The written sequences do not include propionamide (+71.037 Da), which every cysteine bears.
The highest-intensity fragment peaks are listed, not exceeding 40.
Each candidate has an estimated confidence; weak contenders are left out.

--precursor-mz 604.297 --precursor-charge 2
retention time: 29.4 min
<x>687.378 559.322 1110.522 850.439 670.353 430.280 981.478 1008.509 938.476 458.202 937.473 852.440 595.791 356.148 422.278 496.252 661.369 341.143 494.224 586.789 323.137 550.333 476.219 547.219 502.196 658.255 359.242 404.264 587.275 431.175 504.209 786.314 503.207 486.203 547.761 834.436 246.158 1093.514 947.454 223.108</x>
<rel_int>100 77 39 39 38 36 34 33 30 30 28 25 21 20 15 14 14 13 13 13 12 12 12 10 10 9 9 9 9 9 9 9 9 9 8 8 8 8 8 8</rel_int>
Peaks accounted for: 422.278 y3 +FKK; 550.333 y4 +Q; 852.440 y6 +CQ; 981.478 y7 +E; 1110.522 y8 +E; 356.148 b3 +PEE; 658.255 b5 +CQ; 786.314 b6 +Q; 404.264 y3-H2O; 661.369 y5-NH3; 1093.514 y8-NH3; 595.791 parent-NH3 2+; 431.175 internal-CQQ
Best match: PEECQQFKK - secure
Modified residues: only the fixed ones
Elemental formula: C52H82N14O17S
Calculated mass: 1206.5703 Da
Cleavages seen: 5 of 8
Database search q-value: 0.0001
Observed mass: 1206.579 Da
Termini: one end was not made by the enzyme
Residues whose order the peaks leave open: C4-Q5, F7-K9

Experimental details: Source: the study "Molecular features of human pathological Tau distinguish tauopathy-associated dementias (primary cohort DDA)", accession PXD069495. The sample under study is from Homo sapiens. Conditions of this sample: material: cerebral cortex; clinical group: Alzheimer disease; extract: sarkosyl-insoluble fraction. The protease used was trypsin. Source instrument: timsTOF Pro.